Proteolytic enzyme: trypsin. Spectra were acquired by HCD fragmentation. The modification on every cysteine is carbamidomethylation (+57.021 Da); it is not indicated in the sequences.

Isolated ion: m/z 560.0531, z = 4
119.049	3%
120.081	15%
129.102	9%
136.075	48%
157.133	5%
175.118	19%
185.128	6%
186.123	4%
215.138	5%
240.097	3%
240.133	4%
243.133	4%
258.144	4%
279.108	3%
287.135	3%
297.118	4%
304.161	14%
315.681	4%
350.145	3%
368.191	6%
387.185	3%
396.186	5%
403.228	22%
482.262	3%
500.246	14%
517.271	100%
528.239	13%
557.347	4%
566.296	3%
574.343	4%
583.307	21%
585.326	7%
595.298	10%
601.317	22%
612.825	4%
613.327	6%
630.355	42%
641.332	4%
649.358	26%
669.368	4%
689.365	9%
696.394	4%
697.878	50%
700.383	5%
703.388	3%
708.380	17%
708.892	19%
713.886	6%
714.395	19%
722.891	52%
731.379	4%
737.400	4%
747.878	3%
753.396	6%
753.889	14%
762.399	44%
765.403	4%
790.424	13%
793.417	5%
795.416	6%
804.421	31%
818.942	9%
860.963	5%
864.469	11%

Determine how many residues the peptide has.
18 residues in total.

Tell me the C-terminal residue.
R (arginine).

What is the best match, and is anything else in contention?
* KEELTLEGIRQFYINVER | 99%

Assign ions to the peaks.
imm(F) 120.08, imm(Y) 136.08, y1 175.12, internal-LT 215.14, b2-18 240.13, internal-EL 243.13, b2 258.14, y2-17 287.14, y2 304.16, y5(2+) 315.68, b3 387.19, y3 403.23, b12(3+) 482.26, y4-17 500.25, y4 517.27, b5-18 583.31, b10(2+) 585.33, internal-RQFY 595.30, b5 601.32, y9(2+) 612.83, y5-17 613.33, y5 630.36, b11(2+) 649.36, y10(2+) 669.37, y11-17(2+) 689.37, b6-18 696.39, y11(2+) 697.88, b12-18(2+) 713.89, b6 714.40, b12(2+) 722.89, y12-18(2+) 753.40, y12-17(2+) 753.89, y12(2+) 762.40, y6 793.42, b13-18(2+) 795.42, b13(2+) 804.42, y13(2+) 818.94, b14(2+) 860.96